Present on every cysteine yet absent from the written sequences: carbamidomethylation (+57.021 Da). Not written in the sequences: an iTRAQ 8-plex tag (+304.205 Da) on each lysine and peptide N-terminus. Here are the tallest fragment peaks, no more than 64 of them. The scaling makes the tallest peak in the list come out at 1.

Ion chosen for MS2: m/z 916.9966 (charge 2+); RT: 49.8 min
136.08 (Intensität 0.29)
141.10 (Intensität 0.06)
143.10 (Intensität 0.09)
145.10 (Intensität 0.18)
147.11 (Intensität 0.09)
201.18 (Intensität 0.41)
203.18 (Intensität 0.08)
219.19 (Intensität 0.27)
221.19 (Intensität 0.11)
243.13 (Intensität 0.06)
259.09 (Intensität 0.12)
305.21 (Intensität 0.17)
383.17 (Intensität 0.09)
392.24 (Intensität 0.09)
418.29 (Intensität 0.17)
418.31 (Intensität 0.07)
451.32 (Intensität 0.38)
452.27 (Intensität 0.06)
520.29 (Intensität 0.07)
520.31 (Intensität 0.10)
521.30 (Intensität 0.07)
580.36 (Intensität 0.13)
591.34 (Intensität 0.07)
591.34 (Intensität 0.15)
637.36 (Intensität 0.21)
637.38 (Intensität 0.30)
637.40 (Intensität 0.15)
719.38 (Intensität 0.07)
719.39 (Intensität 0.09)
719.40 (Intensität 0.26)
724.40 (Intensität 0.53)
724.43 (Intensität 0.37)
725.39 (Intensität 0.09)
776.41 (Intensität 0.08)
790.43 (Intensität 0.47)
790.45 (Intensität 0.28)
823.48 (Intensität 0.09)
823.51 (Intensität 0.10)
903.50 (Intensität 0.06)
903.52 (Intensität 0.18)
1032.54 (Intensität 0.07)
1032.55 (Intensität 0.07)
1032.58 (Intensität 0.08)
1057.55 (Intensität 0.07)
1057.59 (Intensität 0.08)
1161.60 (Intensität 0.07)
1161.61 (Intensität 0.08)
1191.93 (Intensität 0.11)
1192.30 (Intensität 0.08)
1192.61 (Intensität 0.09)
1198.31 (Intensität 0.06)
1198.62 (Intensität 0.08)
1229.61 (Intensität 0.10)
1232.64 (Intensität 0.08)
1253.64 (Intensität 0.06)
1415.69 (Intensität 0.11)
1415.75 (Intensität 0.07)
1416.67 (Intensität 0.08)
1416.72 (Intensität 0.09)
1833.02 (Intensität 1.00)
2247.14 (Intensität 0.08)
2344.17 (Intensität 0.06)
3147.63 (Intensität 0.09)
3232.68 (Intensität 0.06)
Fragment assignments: 1057.55 = y8 | 1229.61 = y10 | 1415.69 = y11 | 418.29 = b1 | 776.41 = b4 | 136.08 = immonium Y | 305.21 = whole tag
Shortlist: {"LWGDIYTITYQR": 0.65, "LCFEARDWK": 0.05, "another sequence or form": 0.30}
Likely also present: SQAQALEEALDVDDLEADKRPEDLMLSYVSGEK (5+), giving 719.39 = b4 | 724.40 = y4 | 790.43 = b5 | 903.50 = b6 | 1032.54 = b7

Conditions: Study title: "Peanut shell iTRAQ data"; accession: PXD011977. The sample analysed here came from Arachis hypogaea. Sample details: run type: fraction series; material: shell; extract: high-pH reversed-phase peptide fraction; itraq channels: mixed treatment conditions. Proteolysis: trypsin. Acquired on TripleTOF 5600.